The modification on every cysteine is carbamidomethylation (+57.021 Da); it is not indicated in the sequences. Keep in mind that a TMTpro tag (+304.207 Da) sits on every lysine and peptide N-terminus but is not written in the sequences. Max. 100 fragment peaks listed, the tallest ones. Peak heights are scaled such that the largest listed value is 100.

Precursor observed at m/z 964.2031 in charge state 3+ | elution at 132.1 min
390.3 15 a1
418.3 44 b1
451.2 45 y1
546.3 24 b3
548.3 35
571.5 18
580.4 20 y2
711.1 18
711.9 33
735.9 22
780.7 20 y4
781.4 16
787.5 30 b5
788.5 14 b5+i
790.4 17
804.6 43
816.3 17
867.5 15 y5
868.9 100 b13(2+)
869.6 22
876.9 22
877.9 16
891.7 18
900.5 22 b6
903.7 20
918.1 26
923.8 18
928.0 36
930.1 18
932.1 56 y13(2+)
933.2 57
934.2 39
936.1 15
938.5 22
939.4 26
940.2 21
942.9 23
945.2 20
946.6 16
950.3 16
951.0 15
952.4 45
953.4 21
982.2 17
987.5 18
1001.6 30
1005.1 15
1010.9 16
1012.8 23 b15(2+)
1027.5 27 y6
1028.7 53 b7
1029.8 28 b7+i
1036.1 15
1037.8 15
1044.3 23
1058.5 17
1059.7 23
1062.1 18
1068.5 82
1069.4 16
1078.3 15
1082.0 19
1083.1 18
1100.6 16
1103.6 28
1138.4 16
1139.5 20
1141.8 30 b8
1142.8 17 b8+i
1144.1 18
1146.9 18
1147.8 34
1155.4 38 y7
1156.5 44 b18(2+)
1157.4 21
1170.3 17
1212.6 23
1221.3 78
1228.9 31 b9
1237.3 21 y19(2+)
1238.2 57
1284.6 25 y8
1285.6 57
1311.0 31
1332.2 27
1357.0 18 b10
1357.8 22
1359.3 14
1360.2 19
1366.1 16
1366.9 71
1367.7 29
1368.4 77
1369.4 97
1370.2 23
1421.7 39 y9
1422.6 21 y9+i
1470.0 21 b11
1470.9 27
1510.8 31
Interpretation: IGALQLQLSQLHEQCSSLEK - near certain
Monoisotopic mass: 2889.5879 Da
Error: -0.2 ppm
Matched intensity: 30%
Bond coverage: 16 of 19
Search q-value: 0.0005
Observed mass: 2889.587 Da
Stretches of unproven order: G2-A3, L4-Q5, S17-L18

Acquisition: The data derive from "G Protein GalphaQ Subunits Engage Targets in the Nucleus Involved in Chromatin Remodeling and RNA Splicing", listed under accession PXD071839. This sample is of Homo sapiens origin. Sample details: strain: HEK293A; material: cells; extract: streptavidin pulldown of biotinylated proteins; multiplexed conditions: Galphaq(Q209L)-TurboID, Galphaq(wild type)-TurboID, TurboID-CaaX control. Protein cleavage by trypsin. The instrument in this experiment was Orbitrap Fusion; ions were fragmented by CID. Low-resolution MS/MS; allow 0.5 m/z on fragment masses.